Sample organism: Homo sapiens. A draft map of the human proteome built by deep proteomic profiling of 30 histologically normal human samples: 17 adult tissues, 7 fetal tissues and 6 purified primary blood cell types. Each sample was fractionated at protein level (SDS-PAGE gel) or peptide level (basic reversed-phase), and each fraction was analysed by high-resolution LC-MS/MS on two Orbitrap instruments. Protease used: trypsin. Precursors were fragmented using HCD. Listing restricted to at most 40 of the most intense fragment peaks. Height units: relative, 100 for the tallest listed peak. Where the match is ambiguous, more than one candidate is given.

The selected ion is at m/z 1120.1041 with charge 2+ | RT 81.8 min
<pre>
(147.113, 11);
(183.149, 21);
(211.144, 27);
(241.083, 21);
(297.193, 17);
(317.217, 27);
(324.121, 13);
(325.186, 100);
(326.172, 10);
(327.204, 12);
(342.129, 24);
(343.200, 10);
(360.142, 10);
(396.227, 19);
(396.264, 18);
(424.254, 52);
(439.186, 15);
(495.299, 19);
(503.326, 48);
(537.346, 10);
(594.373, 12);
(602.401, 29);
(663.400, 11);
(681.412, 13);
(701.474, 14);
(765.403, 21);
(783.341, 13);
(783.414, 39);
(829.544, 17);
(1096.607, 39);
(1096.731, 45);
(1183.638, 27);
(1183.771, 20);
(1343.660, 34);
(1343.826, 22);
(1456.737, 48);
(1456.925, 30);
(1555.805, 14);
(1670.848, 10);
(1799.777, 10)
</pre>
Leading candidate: [+42.0106]-DTTPLNVLC[+57.0215]SPGIQVVSVGIK
Probability: 60%
Lower-ranked matches: another sequence or form [40%]
Fragment assignments:
<pre>
(147.113, 11) "y1";
(183.149, 21) "?";
(211.144, 27) "?";
(241.083, 21) "b2-H2O";
(297.193, 17) "?";
(317.217, 27) "y3";
(324.121, 13) "?";
(325.186, 100) "?";
(326.172, 10) "?";
(327.204, 12) "?";
(342.129, 24) "b3-H2O";
(343.200, 10) "?";
(360.142, 10) "b3";
(396.227, 19) "?";
(396.264, 18) "?";
(424.254, 52) "?";
(439.186, 15) "b4-H2O";
(495.299, 19) "?";
(503.326, 48) "y5";
(537.346, 10) "?";
(594.373, 12) "?";
(602.401, 29) "?";
(663.400, 11) "?";
(681.412, 13) "?";
(701.474, 14) "?";
(765.403, 21) "?";
(783.341, 13) "?";
(783.414, 39) "?";
(829.544, 17) "?";
(1096.607, 39) "?";
(1096.731, 45) "?";
(1183.638, 27) "?";
(1183.771, 20) "?";
(1343.660, 34) "?";
(1343.826, 22) "?";
(1456.737, 48) "?";
(1456.925, 30) "?";
(1555.805, 14) "?";
(1670.848, 10) "?";
(1799.777, 10) "?"
</pre>